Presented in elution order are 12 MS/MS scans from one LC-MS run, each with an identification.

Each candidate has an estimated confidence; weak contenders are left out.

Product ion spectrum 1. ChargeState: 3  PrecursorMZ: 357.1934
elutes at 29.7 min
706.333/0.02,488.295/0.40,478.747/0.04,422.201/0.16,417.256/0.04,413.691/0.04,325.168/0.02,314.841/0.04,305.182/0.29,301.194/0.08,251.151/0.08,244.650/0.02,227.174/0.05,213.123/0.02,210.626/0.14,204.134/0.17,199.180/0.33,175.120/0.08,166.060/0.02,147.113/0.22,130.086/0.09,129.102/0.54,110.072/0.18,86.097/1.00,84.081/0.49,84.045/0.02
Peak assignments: imm(L/I) 86.097; y1-H2O+ 129.102; imm(K-NH3) 84.081; a2+ 199.180; y3+ 305.182; y1+ 147.113; imm(H) 110.072; y2+ 204.134; y8++ 422.201; y1-NH3+ 130.086; int. IH 251.151; b2+ 227.174; y9++ 478.747; y8-NH3++ 413.691; imm(E-H2O) 84.045; y7+ 706.333
Peptide matches:
#1 LIHENSATGK, very strong
Modified residues: none
Formula: C45H76N14O16
Precursor error: +1.9 ppm
Source protein: Multidrug efflux transport system-membrane fusion protein (emrA, Q88H16)

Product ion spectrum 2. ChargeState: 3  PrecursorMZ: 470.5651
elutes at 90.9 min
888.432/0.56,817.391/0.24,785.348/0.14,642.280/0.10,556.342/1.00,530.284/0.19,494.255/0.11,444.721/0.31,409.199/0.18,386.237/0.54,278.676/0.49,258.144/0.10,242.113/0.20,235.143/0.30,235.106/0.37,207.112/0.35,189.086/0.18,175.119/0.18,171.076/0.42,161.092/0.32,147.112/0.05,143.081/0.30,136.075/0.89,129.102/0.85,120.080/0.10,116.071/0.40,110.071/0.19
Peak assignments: imm(Y) 136.075; y8+ 888.432; b2-H2O+ 171.076; int. AY 235.106; int. AY-CO 207.112; a2+ 161.092; y8++ 444.721; y7+ 817.391; b3-H2O+ 242.113; imm(H) 110.071; y4+ 530.284; y1+ 175.119; b2+ 189.086; y7++ 409.199; y9++ 494.255; imm(F) 120.080; int. VAS 258.144
Peptide matches:
#1 STAYVASAEHFAR, very strong
Modified residues: none
Formula: C62H92N18O20
Precursor error: -0.0 ppm
Source protein: Aminopeptidase N (pepN, Q88LB8)

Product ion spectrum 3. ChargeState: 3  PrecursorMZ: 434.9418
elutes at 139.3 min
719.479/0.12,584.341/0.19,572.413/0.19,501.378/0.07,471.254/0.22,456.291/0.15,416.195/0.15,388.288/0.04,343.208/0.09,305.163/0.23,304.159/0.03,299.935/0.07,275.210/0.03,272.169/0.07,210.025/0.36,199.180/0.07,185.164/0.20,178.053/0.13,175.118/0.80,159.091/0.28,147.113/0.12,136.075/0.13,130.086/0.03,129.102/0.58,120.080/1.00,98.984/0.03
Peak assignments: b2-H2O++ 120.080; y1-H2O+ 129.102; b4+ 471.254; y5+ 572.413; b5+ 584.341; y6+ 719.479; y1+ 147.113; y4+ 501.378; y3+ 388.288; y1-NH3+ 130.086; y2+ 275.210
Peptide matches:
#1 KQDVIFALLKK, very strong
Modified residues: none
Formula: C62H107N15O15
Precursor error: -2.7 ppm
Source protein: Transcription termination factor Rho (rho, Q88CG7)

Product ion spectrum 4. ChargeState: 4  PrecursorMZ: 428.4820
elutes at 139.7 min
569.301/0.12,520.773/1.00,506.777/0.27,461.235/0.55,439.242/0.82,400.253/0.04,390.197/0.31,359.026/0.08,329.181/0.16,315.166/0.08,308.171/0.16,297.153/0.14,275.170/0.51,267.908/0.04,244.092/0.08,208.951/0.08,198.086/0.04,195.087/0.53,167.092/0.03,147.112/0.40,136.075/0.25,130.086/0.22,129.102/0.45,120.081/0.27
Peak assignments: b8++ 520.773; b7++ 439.242; y5+ 461.235; b2+ 195.087; y3+ 275.170; y1-H2O+ 129.102; y1+ 147.112; y4+ 390.197; imm(Y) 136.075; y1-NH3+ 130.086; b3+ 308.171; b9++ 569.301; int. ADG 244.092; a2+ 167.092
Peptide matches:
#1 GHLWNLRYPLADGAK, very strong
Modified residues: none
Formula: C79H119N23O20
Precursor error: -0.7 ppm
Source protein: Valine--tRNA ligase (valS, Q88P76)

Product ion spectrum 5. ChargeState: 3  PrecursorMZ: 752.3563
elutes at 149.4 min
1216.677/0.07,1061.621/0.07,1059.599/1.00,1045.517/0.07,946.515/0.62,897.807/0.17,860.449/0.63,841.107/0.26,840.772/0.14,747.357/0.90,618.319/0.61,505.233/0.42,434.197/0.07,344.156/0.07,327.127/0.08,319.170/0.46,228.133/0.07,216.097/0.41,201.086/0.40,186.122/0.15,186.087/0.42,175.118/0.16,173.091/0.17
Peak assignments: y7+ 747.357; y8+ 860.449; y6+ 618.319; y3+ 319.170; b2+ 186.087; y5+ 505.233; y1+ 175.118; y10+ 1045.517; y4+ 434.197
Peptide matches:
#1 GQFKDDLYDGAGQLELADGSR, strong
Modified residues: none
Formula: C96H147N27O36
Precursor error: -1.4 ppm
Source protein: MORN domain protein (PP_0551, Q88QE3)

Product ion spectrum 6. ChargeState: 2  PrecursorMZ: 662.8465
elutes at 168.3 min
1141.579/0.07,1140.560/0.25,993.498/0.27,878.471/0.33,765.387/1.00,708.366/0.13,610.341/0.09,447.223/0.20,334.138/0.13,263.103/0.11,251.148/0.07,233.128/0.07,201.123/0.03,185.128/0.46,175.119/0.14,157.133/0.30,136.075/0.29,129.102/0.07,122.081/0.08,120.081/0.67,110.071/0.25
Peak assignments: y7+ 765.387; imm(F) 120.081; b2+ 185.128; y8+ 878.471; a2+ 157.133; imm(Y) 136.075; y9+ 993.498; y10+ 1140.560; b4+ 447.223; y1+ 175.119; int. AFD 334.138; y6+ 708.366; int. FD 263.103
Peptide matches:
#1 IAFDIGGEAIYR, very strong
Modified residues: none
Formula: C61H93N15O18
Precursor error: -2.9 ppm
Source protein: Peptidoglycan D,D-transpeptidase FtsI (ftsI, Q88N82)

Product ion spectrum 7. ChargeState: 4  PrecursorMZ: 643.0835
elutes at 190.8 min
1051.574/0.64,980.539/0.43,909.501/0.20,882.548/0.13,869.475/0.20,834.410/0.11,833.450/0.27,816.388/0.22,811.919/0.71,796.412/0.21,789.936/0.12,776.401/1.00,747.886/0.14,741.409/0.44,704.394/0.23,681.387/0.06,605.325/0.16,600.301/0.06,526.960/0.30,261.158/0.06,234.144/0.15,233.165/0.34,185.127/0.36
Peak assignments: y16++ 776.401; y17++ 811.919; y10+ 1051.574; y9+ 980.539; b2+ 185.127; b9-H2O+ 816.388; y7+ 796.412; y8+ 909.501; y2+ 234.144; y15++ 747.886; b7+ 600.301; y6+ 681.387
Peptide matches:
#1 AIADSAAFSIAGGGDTLAAIDKYGVSK, strong
Modified residues: none
Formula: C113H181N29O39
Precursor error: -0.9 ppm
Source protein: Phosphoglycerate kinase (pgk, Q88D64)

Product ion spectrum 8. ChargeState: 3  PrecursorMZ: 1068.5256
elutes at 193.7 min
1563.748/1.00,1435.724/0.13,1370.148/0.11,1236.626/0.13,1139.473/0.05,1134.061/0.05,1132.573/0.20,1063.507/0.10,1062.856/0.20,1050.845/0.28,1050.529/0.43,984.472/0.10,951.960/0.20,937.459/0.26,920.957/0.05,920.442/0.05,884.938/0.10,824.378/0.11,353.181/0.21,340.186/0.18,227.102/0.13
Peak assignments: y9+ 1050.529; y8+ 937.459; b3+ 353.181; precursor-NH3+++ 1062.856; y12+ 1435.724; y10+ 1236.626; y7+ 824.378; b15++ 884.938; b17++ 984.472; b19++ 1134.061; b16++ 920.442
Peptide matches:
#1 (pyro)-QQIITADHDQHKEQIAQWLLANETFDK, strong
Modified residues: cyclisation to pyroglutamate on the N-terminus
Formula: C142H215N39O46
Precursor error: -4.2 ppm
Source protein: ATP-dependent DEAD-box RNA helicase require for 50S ribosomal subunit biogenesis (srmB, Q88ED3)

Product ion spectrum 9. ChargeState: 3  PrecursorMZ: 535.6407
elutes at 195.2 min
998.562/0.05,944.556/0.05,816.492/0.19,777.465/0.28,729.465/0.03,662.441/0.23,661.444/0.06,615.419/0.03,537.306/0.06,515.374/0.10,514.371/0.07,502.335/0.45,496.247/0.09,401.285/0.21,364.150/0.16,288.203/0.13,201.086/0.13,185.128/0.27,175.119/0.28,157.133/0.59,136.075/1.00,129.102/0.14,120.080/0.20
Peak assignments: imm(Y) 136.075; a2+ 157.133; y4+ 502.335; y1+ 175.119; b2+ 185.128; y3+ 401.285; y7+ 816.492; int. AEY 364.150; int. AE 201.086; y2+ 288.203; y8+ 944.556; y5+ 615.419; y6+ 729.465
Peptide matches:
#1 AIAEYLQSNITLLR, strong
Modified residues: none
Formula: C72H121N19O22
Precursor error: +4.3 ppm
Source protein: Aconitate hydratase B (acnB, Q88KF1)

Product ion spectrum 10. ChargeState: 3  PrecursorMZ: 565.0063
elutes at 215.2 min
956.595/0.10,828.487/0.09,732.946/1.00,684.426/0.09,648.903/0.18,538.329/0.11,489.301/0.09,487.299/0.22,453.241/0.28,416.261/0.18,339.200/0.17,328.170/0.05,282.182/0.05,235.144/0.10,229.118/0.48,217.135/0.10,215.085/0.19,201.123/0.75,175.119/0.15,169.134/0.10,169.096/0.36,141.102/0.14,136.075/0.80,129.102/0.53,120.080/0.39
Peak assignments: y15++ 732.946; a2+ 201.123; b2+ 229.118; int. PA 169.096; y5+ 487.299; y4+ 416.261; y13++ 648.903; y1+ 175.119; int. PA-CO 141.102; y9+ 956.595; y14++ 684.426; y8+ 828.487; int. PAL 282.182
Peptide matches:
#1 VEPALAGVKDILAGALR, very strong
Modified residues: none
Formula: C76H133N21O22
Precursor error: +2.2 ppm
Source protein: D-amino acid dehydrogenase 2 (dadA2, Q88CB1)

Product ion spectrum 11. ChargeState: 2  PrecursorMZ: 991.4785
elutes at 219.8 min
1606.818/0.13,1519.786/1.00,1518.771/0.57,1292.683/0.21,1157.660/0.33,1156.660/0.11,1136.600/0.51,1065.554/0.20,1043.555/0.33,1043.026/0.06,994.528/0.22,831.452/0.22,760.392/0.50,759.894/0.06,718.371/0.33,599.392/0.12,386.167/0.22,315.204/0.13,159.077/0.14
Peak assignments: y15+ 13C 1519.786; y15+ 1518.771; y11+ 1136.600; y7+ 718.371; y9+ 994.528; y8+ 831.452; y13+ 1292.683; y10+ 1065.554; int. AS 159.077; y15++ 759.894
Peptide matches:
#1 GM(ox)TASPEGVAAYLSENAGKL, strong
Modified residues: oxidation on M2
Formula: C84H136N22O31S
Precursor error: -1.9 ppm

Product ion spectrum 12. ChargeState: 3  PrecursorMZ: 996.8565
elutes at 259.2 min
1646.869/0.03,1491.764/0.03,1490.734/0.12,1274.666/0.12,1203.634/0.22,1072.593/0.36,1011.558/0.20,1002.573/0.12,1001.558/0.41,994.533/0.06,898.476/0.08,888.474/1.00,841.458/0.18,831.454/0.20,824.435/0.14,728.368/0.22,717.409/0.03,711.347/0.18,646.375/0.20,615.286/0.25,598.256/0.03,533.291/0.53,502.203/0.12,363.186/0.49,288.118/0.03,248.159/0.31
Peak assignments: y9+ 888.474; y5+ 533.291; y3+ 363.186; y10+ 1001.558; y11+ 1072.593; y2+ 248.159; b5+ 615.286; y12+ 1203.634; b6+ 728.368; b9+ 1011.558; y8+ 831.454; y6+ 646.375; b6-NH3+ 711.347; b7+ 841.458; b7-NH3+ 824.435; b4+ 502.203; y15+ 1490.734; y13+ 1274.666; b8+ 898.476; b9-NH3+ 994.533; y7+ 717.409; int. SEA 288.118; b5-NH3+ 598.256
Peptide matches:
#1 IC(cam)NNLLLGISMIGVSEAMALGNALGIDTK, very strong
Modified residues: carbamidomethylation on C2
Formula: C128H222N34O41S3
Precursor error: -0.6 ppm
Source protein: 3-hydroxyisobutyrate dehydrogenase (mmsB, Q88E02)

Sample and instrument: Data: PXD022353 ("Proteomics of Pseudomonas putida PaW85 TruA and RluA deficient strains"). The sample material stems from Pseudomonas putida KT2440. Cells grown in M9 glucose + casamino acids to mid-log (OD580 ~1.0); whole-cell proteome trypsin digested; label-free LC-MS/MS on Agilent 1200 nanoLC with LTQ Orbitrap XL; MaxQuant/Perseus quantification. Peptides were generated by digestion with trypsin. Instrument used: LTQ Orbitrap XL.